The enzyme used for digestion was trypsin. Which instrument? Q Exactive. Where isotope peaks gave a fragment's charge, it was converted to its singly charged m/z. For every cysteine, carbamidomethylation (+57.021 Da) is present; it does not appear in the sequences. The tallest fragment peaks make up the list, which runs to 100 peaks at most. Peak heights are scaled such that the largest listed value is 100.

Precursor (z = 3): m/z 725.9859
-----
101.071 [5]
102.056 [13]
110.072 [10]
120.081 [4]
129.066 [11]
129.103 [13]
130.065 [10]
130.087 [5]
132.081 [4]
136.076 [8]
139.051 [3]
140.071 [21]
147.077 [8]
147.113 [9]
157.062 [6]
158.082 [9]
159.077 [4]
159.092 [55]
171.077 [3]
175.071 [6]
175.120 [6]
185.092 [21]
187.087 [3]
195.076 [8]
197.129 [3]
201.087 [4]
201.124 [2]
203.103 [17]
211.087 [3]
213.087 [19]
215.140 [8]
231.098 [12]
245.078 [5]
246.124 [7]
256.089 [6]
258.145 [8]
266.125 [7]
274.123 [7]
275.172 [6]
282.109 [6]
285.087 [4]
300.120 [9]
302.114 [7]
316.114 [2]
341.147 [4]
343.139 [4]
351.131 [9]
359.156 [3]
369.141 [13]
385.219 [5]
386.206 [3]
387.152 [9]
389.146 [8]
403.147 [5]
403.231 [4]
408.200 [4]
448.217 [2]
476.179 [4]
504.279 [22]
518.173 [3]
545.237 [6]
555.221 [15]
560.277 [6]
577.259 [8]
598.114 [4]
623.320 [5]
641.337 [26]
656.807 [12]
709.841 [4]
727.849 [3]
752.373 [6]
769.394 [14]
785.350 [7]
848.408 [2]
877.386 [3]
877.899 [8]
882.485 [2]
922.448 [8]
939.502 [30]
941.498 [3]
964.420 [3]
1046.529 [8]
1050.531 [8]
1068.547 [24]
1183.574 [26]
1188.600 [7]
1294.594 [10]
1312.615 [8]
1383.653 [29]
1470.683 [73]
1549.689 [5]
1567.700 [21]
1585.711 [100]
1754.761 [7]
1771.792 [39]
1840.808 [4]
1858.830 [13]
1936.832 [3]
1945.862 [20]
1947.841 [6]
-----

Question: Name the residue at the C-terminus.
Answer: K, lysine.

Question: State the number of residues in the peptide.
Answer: The peptide has 19 residues.

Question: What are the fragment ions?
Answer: 147.113 [y1 +K], 275.172 [y2 +Q], 403.231 [y3 +Q], 504.279 [y4 +T], 641.337 [y5 +H], 769.394 [y6 +Q], 882.485 [y7 +L], 939.502 [y8 +G], 1068.547 [y9 +E], 1183.574 [y10 +D], 1312.615 [y11 +E], 656.807 [y11 2+], 1383.653 [y12 +A], 1470.683 [y13 +S], 1585.711 [y14 +D], 1771.792 [y15 +W], 1858.830 [y16 +S], 1945.862 [y17 +S], 231.098 [b2 +ET], 129.103 [y1-H2O], 130.087 [y1-NH3], 258.145 [y2-NH3], 385.219 [y3-H2O], 386.206 [y3-NH3], 752.373 [y6-NH3], 1050.531 [y9-H2O], 1294.594 [y11-H2O], 1567.700 [y14-H2O], 1754.761 [y15-NH3], 1840.808 [y16-H2O], 964.420 [y17-H2O 2+], 213.087 [b2-H2O], 300.120 [b3-H2O], 387.152 [b4-H2O], 102.056 [a1], 203.103 [a2], 147.077 [int(SS-CO)], 157.062 [int(SS-H2O)], 159.077 [int(SA)], 175.071 [int(SS)], 201.087 [int(AE)], 245.078 [int(ED)], 266.125 [int(QH)], 302.114 [int(WD)], 316.114 [int(AED)], 389.146 [int(SWD)], 403.147 [int(DSAE)], 476.179 [int(SSWD)], 101.071 [immonium Q], 110.072 [immonium H], 159.092 [immonium W]

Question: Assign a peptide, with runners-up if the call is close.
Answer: ETSSWDSAEDEGLQHTQQK [very high, 99%]

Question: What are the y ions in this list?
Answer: y1, y2, y3, y4, y5, y6, y7, y8, y9, y10, y11, y12, y13, y14, y15, y16 and y17.

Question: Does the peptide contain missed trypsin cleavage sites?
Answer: No missed cleavages.

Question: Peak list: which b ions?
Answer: b2.

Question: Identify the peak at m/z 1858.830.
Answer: The m/z 1858.830 peak is y16, meaning the last 16 residues (SWDSAEDEGLQHTQQK), charge 1+.